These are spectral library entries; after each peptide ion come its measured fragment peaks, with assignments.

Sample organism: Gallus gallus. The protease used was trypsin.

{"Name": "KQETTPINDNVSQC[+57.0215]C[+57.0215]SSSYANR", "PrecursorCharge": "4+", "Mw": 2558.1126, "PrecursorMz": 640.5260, "mz_values": [156.103, 167.091, 175.115, 181.055, 197.119, 199.070, 204.079, 207.110, 211.140, 216.089, 230.071, 240.075, 270.112, 272.132, 285.639, 289.152, 314.108, 325.177, 330.141, 334.163, 343.171, 344.113, 345.056, 345.155, 360.189, 386.195, 392.675, 398.161, 408.155, 440.206, 444.193, 469.227, 487.241, 495.164, 502.526, 512.188, 523.254, 535.245, 537.231, 544.259, 552.262, 552.707, 554.246, 556.265, 556.936, 557.559, 561.244, 570.280, 571.762, 571.916, 588.288, 598.300, 608.226, 610.284, 624.297, 643.339, 653.309, 697.318, 767.310, 784.344, 785.366, 798.422, 944.384, 1104.407], "intensity_values": [18, 8, 7, 19, 13, 11, 13, 19, 10, 22, 13, 8, 10, 12, 7, 9, 7, 25, 23, 7, 17, 17, 12, 10, 39, 8, 8, 7, 8, 8, 8, 9, 10, 7, 7, 8, 26, 10, 12, 8, 12, 7, 10, 8, 10, 8, 7, 46, 13, 11, 100, 9, 9, 50, 7, 17, 9, 50, 7, 54, 8, 19, 26, 23], "label": ["", "", "y1", "", "", "", "", "", "internal PI", "internal SQ", "internal ND", "", "", "y2-NH3", "b5-H2O(2+)", "y2", "", "internal PIN", "", "b6-H2O(2+)", "b6(2+)", "internal NDN", "", "", "y3", "b3", "y7(2+)", "", "", "internal PIND", "", "b4-H2O", "b4", "", "", "", "y4", "", "", "", "", "y9(2+)", "internal PINDN", "", "", "", "", "b5-H2O", "", "", "b5", "", "y10-NH3(2+)", "y5", "", "", "internal PINDNV", "y6", "y7-NH3", "y7", "", "b7", "y8", "y9"]}
Probability correct: 99%